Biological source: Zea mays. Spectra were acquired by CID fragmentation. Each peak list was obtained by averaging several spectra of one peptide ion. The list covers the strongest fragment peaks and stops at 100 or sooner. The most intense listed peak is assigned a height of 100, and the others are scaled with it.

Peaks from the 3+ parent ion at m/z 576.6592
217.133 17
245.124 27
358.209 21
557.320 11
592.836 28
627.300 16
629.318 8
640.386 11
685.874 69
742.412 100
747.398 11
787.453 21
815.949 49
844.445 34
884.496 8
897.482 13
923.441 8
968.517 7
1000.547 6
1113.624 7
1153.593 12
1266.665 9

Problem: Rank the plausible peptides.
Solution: PFLWALRPPLGFDAK (confident)

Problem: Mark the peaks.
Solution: 217.133 (a2); 245.124 (b2); 358.209 (b3); 557.320 (y10^2); 592.836 (y11^2); 627.300 (int. PPLGFD); 685.874 (y12^2); 742.412 (y13^2); 747.398 (y7); 815.949 (y14^2); 844.445 (y8); 884.496 (b7); 1000.547 (y9); 1113.624 (y10)

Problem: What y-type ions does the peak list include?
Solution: y7, y8, y9, y10, y11, y12, y13 and y14.

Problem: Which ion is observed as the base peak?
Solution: Assignment for m/z 742.412: y13^2, i.e. the last 13 residues (LWALRPPLGFDAK), charge 2+.

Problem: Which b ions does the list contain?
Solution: b2, b3 and b7.

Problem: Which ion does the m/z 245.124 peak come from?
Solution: That's b2 at m/z 245.124, in other words the first 2 residues (PF), charge 1+.